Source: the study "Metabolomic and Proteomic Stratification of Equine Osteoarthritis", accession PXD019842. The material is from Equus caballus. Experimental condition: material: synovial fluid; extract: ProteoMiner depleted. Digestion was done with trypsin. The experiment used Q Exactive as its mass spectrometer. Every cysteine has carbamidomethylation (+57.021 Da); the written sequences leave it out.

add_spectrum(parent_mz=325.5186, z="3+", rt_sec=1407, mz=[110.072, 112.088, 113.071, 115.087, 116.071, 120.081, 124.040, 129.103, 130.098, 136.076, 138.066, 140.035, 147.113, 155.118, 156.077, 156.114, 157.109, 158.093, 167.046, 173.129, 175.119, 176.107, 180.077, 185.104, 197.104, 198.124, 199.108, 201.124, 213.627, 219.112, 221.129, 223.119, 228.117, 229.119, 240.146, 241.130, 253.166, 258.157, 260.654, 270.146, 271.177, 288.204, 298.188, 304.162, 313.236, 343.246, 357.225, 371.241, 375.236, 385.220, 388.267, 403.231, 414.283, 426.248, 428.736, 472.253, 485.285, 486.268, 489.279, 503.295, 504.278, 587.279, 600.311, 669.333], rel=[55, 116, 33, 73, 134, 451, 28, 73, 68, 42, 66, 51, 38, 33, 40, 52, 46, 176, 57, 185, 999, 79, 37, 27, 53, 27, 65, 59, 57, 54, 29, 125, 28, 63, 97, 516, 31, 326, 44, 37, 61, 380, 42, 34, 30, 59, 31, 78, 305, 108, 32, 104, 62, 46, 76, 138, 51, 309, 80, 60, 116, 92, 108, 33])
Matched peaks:
- 112.088: immonium R-NH3
- 157.109: y1-H2O
- 158.093: y1-NH3
- 173.129: internal-SI-CO
- 175.119: y1
- 201.124: internal-SI
- 229.119: internal-LD
- 240.146: b2-H2O
- 241.130: b2-NH3
- 258.157: b2
- 271.177: y2-NH3
- 288.204: y2
- 343.246: a3
- 357.225: y3-H2O
- 371.241: b3
- 375.236: y3
- 385.220: internal-RLD
- 428.736: y7-NH3 2+
- 472.253: y4-NH3
- 486.268: b4
- 489.279: y4
- 587.279: y5-NH3
- 600.311: b5
- 669.333: b6-H2O
Sequence: TRLDNSIR - high, 99%
Precursor error: +3.6 ppm | Matched intensity: 63% | Measured neutral mass: 973.534 Da